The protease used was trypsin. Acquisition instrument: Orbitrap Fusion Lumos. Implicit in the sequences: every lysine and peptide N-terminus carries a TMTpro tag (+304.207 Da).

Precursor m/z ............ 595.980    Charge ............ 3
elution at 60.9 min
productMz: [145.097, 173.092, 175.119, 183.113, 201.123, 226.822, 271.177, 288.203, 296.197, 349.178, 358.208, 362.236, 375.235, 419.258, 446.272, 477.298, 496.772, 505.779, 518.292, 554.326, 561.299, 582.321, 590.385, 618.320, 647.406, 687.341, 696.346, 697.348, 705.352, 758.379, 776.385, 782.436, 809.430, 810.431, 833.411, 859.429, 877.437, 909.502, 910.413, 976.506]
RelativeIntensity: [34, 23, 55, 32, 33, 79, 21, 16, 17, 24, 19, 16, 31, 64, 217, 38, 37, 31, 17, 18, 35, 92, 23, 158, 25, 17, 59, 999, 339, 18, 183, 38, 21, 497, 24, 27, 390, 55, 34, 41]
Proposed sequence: GGYDLVTASGDASLR
Est. probability: 99%
Elemental formula: C70[13C]7H125N19[15N]2O27; Monoisotopic mass: 1784.9229 Da; Intensity explained: 89%; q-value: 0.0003; Precursor neutral mass: 1784.918 Da; Residues the ladder does not order: none
Ions assigned:
175.119	y1
288.203	y2
375.235	y3
446.272	y4
561.299	y5
618.320	y6
705.352	y7
776.385	y8
877.437	y9
976.506	y10
362.236	b1
419.258	b2
582.321	b3
697.348	b4
810.431	b5
909.502	b6
271.177	y2-NH3
358.208	y3-NH3
687.341	y7-H2O
758.379	y8-H2O
859.429	y9-H2O
554.326	a3
782.436	a5
145.097	internal-TA-CO
173.092	internal-TA
183.113	internal-VT-H2O
201.123	internal-VT